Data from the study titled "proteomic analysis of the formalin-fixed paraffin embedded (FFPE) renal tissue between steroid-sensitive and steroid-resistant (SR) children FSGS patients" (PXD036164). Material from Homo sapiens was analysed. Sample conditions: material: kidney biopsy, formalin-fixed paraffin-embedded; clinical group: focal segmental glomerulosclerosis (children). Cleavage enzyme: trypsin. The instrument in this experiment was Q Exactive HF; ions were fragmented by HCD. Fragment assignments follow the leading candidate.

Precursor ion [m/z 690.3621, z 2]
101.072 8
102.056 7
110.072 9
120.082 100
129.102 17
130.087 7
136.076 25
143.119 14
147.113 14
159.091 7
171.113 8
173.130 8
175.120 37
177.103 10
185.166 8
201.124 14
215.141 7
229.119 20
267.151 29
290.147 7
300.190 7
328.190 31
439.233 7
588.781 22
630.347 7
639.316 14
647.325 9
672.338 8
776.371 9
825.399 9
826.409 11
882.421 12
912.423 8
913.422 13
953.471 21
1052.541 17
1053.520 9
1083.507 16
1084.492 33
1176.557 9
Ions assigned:
147.113 y1 +K
882.421 y7
953.471 y8 +A
1052.541 y9 +V
229.119 b2 +[Formyl]-SI
328.190 b3 +V
129.102 y1-H2O
130.087 y1-NH3
201.124 a2
300.190 a3
102.056 E immonium
136.076 Y immonium
Best candidate: [Formyl]-SIVVANYEESIK, 30%
Measured neutral mass: 1378.710 Da